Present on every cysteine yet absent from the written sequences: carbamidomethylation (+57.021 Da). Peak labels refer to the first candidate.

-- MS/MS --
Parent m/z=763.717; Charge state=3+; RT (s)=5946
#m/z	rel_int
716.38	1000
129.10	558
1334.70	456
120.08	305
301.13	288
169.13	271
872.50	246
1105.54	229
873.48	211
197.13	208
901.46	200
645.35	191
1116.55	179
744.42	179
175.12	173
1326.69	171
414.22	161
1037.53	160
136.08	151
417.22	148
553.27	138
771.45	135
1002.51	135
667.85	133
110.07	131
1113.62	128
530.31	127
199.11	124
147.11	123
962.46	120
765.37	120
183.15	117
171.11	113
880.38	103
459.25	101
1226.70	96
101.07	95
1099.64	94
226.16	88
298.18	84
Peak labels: 110.07 is immonium H | 120.08 is immonium F | 171.11 is a2+ | 175.12 is y1+ | 199.11 is b2+ | 298.18 is b3+ | 459.25 is y3+ | 645.35 is y5+ | 744.42 is y6+ | 962.46 is b10+ | 1002.51 is y8+ | 1116.55 is y9+ | 1326.69 is y11+
Proposed peptides:
#1 TPVSFSGTNAPLNEEVSVHFR selected as M+1 (0.90)
Mods: none
Molecular formula: C101H154N28O33
Theoretical neutral mass: 2287.1233 Da
Explained intensity: 26%
Cleavages seen: 9 of 20
Observed mass: 2288.129 Da (M+1 peak)

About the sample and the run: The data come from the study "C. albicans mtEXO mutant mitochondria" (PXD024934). Sample organism: Candida albicans. Sample details: material: isolated mitochondria; extract: FASP trypsin digest. Proteins were subjected to digestion with trypsin. Fragmentation was carried out by HCD, with LTQ Orbitrap Elite as the instrument.